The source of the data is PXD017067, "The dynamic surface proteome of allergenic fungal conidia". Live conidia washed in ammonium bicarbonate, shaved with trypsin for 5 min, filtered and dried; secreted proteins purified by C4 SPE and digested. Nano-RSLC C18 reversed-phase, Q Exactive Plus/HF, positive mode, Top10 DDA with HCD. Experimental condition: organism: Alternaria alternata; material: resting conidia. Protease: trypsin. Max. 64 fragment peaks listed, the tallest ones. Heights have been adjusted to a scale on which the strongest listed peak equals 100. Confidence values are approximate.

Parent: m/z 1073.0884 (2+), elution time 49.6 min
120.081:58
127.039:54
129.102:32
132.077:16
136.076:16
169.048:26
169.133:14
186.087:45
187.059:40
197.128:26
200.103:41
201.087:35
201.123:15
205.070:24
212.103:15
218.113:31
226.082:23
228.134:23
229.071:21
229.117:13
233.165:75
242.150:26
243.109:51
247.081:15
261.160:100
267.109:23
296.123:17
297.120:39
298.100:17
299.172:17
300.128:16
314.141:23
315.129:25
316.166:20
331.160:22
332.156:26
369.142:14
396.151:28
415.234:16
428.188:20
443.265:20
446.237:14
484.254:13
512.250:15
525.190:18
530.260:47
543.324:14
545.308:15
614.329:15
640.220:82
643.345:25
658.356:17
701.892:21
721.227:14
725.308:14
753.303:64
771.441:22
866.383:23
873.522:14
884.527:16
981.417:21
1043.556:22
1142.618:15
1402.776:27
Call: FLVGGASLKPAFVDIINANQA
Probability: 0.90
Modified residues: none; Elemental formula: C99H157N25O28; Precursor mass error: -0.3 ppm; Intensity explained: 40%; Source protein: Triosephosphate isomerase (AA0117_g3524, A0A177D4S7); Position in protein: 228-248; Termini: one end was not made by the enzyme
Annotation: 120.081 -> imm(F), 186.087 -> int GGA, 200.103 -> y2-H2O, 201.087 -> y2-NH3, 218.113 -> y2, 233.165 -> a2, 261.160 -> b2, 299.172 -> int INA, 300.128 -> int NAN, 315.129 -> y3-NH3, 316.166 -> int PAF, 332.156 -> y3, 415.234 -> int PAFV, 428.188 -> int NANQ, 530.260 -> int PAFVD, 545.308 -> b6, 614.329 -> b7-H2O, 643.345 -> int PAFVDI, 701.892 -> b14^2, 873.522 -> b9, 1402.776 -> b14